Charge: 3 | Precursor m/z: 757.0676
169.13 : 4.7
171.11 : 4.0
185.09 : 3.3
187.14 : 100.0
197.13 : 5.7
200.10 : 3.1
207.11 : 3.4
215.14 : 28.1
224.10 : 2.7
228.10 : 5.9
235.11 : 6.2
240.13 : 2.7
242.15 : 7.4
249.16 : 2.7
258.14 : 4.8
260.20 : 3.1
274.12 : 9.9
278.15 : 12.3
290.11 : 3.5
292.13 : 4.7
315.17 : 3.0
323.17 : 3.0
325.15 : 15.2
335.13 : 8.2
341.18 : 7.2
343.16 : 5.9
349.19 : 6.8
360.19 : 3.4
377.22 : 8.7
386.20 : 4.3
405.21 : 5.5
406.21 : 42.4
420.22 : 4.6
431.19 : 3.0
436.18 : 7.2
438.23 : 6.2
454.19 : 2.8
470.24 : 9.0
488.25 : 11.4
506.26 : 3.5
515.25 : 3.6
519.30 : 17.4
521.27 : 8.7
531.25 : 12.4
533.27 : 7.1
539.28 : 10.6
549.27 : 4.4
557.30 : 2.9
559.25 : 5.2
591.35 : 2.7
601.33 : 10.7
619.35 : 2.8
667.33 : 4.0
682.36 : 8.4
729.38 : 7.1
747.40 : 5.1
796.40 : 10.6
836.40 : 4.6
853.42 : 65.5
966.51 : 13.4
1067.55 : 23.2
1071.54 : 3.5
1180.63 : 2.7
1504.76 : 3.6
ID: TIFSGIQPSGTITLGNYIGAMK
Estimated confidence: confident, 99%
Mods: none | Calculated mass: 2268.1824 Da | Precursor mass error: -0.6 ppm | Matched intensity: 74% | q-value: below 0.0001 | Protein match: Tryptophan--tRNA ligase (trpS, A0A0B6AJZ9) | Observed mass: 2268.181 Da | Residues whose order the peaks leave open: T1-I2, F3-G5, P8-T11, M21-K22
Marked peaks: [(187.14, "a2+"), (853.42, "y8+"), (406.21, "y4+"), (215.14, "b2+"), (1067.55, "y10+"), (519.30, "y5+"), (966.51, "y9+"), (278.15, "y2+"), (488.25, "b5-H2O+"), (601.33, "b6-H2O+"), (796.40, "y7+"), (274.12, "internal-FSG-H2O"), (682.36, "y6+"), (335.13, "internal-GNY"), (242.15, "internal-IQ"), (729.38, "b7-H2O+"), (349.19, "y3+"), (235.11, "internal-FS"), (343.16, "internal-PSGT"), (197.13, "b2-H2O+"), (405.21, "internal-IFSG"), (747.40, "b7+"), (258.14, "internal-SGI"), (292.13, "internal-FSG"), (836.40, "y8-NH3+"), (386.20, "internal-SGIQ"), (171.11, "internal-GI"), (1071.54, "b11-H2O+"), (506.26, "b5+"), (207.11, "internal-FS-CO"), (185.09, "internal-PS"), (557.30, "internal-PSGTIT"), (619.35, "b6+"), (240.13, "internal-SGI-H2O"), (591.35, "a6+"), (1180.63, "y11+")]

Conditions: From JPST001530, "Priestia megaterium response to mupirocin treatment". Sample species: Priestia megaterium NBRC 15308 = ATCC 14581. The sample: strain: NBRC 15308 (ATCC 14581). Digestion of the proteins employed trypsin. MS used: Q Exactive.